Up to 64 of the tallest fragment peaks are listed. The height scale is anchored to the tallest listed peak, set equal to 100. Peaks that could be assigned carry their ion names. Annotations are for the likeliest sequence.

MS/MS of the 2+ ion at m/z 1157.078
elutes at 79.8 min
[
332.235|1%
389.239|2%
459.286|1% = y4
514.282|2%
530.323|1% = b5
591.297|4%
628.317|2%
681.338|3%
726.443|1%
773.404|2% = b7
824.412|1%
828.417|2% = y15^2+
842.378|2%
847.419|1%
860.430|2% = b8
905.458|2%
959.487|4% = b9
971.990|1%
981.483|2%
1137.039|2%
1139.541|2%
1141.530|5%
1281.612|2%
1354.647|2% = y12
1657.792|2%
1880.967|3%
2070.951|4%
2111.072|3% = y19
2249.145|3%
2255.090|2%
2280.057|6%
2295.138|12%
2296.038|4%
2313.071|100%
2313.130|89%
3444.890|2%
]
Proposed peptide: TTTLLQDSVTLSM[Oxidation]ENGFQALK
How sure: high, 90%
PTMs: oxidation on M13
Theoretical neutral mass: 2312.1570 Da
Matched intensity: 6%
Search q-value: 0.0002
From protein: Complement component c3b, tandem duplicate 2 (LOC116065646, A0A8C9XMR8)
Further peaks fit a co-eluting peptide: ELGITNAFADNADFSGVSDEIK/2 at m/z 1157.04, with y3 389.239, b5 514.282, y5 591.297, y9 981.483, y20 2070.951

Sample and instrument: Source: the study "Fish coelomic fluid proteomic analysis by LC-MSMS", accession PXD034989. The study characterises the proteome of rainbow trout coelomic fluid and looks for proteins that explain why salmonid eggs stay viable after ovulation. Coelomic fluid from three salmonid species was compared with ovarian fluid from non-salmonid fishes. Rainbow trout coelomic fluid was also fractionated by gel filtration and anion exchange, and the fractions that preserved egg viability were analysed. Digestion was done with trypsin. These spectra were measured on timsTOF Pro.